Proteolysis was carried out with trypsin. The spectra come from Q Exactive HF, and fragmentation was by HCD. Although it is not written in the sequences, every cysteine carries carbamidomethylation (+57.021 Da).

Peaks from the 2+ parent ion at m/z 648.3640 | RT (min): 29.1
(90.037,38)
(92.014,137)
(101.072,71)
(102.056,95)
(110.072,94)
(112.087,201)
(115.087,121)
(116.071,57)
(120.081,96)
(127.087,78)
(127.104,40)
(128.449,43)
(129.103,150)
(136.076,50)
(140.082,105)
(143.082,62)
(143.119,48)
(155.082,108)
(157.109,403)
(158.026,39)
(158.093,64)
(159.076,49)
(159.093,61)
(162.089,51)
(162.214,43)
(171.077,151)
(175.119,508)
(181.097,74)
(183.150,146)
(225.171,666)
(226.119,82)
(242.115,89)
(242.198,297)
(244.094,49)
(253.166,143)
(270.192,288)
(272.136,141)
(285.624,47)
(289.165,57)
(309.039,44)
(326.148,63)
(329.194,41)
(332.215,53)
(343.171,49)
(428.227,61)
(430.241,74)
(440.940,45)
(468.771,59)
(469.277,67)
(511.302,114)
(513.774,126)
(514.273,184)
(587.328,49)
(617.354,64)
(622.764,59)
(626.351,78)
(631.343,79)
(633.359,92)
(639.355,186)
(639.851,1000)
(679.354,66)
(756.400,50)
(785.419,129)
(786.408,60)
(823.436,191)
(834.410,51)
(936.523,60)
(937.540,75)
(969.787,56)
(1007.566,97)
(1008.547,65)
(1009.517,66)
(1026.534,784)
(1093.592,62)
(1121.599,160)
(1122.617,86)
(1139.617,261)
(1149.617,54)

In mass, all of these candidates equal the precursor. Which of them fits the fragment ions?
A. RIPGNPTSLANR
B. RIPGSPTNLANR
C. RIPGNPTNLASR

B, which is RIPGSPTNLANR. Ion matches (b and y): 11 for A, 14 for B and 6 for C.

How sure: 99%
Labelled peaks: Imm-R-NH3 = 112.087; int. PG-CO = 127.087; int. PG = 155.082; y1-H2O = 157.109; y1-NH3 = 158.093; y1 = 175.119; int. PGS = 242.115; a2 = 242.198; b2-NH3 = 253.166; b2 = 270.192; y2-NH3 = 272.136; y2 = 289.165; y3-NH3 = 343.171; y8-NH3²⁺ = 428.227; b9²⁺ = 468.771; b9²⁺ 13C = 469.277; b5 = 511.302; y10²⁺ = 513.774; y5 = 587.328; prec-H2O²⁺ = 639.355; prec-NH3²⁺ = 639.851; y7 = 785.419; b8 = 823.436; b9 = 936.523; b10 = 1007.566; y10-NH3 = 1009.517; y10 = 1026.534; b11 = 1121.599; y11 = 1139.617